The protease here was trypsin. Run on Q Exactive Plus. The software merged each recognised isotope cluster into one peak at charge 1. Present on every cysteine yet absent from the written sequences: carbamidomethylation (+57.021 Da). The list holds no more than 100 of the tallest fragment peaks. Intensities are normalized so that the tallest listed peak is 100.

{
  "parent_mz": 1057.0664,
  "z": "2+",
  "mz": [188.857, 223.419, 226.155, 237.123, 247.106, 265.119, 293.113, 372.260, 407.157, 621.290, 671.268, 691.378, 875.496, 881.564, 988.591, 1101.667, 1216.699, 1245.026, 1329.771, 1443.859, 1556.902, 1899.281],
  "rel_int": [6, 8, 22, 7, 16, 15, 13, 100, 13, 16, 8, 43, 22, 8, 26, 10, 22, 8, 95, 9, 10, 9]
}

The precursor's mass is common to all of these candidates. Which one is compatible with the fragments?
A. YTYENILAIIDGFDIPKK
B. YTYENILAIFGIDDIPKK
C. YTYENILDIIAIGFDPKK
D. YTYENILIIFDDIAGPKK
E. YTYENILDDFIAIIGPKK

C (YTYENILDIIAIGFDPKK). Ion matches (b and y): 6 for A, 6 for B, 10 for C, 6 for D and 7 for E.

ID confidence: 0.99
Labelled peaks:
y3 372.260
y6 691.378
y8 875.496
y9 988.591
y10 1101.667
y11 1216.699
y12 1329.771
y14 1556.902
b2 265.119
b5 671.268
b2-18 247.106
a2 237.123
internal PK 226.155
internal YE 293.113
internal YEN 407.157